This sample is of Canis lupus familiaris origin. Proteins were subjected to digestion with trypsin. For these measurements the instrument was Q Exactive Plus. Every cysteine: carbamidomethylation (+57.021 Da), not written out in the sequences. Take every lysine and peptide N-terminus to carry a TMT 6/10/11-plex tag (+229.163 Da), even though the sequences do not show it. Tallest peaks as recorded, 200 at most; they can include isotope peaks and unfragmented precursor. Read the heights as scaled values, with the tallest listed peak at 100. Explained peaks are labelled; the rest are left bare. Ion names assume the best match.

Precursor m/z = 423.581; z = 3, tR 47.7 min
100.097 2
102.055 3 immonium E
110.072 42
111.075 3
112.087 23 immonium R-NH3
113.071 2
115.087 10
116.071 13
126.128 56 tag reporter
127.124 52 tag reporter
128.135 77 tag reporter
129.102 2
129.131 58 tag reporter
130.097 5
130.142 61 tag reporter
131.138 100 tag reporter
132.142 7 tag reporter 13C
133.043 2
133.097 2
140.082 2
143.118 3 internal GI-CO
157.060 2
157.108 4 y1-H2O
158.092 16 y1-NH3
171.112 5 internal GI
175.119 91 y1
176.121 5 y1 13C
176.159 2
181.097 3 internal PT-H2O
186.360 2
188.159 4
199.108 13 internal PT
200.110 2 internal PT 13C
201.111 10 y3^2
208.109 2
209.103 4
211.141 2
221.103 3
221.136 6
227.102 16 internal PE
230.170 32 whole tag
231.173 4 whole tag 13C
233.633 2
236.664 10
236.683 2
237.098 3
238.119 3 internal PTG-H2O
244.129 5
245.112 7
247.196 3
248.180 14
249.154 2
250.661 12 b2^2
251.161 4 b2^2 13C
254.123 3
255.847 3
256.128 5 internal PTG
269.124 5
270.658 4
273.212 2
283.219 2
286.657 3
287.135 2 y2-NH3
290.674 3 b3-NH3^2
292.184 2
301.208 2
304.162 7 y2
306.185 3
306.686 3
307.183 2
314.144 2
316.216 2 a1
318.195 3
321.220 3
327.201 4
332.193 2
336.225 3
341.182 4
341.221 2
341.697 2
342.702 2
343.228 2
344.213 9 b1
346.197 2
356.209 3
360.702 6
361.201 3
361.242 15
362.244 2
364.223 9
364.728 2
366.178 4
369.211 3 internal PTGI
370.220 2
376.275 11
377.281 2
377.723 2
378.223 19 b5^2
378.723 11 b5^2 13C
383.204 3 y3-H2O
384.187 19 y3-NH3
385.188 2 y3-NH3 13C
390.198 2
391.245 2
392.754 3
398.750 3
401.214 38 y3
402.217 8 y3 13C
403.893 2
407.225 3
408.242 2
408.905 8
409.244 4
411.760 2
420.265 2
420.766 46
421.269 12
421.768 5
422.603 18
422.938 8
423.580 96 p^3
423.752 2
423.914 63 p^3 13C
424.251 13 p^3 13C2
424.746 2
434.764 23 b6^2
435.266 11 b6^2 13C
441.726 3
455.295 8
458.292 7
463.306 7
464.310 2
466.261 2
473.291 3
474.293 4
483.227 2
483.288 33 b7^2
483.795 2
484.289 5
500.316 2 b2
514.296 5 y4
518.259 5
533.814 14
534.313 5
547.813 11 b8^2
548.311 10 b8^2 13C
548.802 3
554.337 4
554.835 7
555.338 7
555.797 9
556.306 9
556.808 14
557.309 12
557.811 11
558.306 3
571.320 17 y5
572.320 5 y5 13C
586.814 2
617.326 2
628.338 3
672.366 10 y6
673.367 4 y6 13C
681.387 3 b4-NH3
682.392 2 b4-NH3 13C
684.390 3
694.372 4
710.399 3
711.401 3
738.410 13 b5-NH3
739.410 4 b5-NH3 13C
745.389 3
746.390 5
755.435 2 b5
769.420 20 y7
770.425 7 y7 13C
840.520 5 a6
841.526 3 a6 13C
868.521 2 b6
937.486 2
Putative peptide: NRPTGIPER (confident)
Explained intensity: 66% | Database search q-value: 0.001 | Observed mass: 1267.721 Da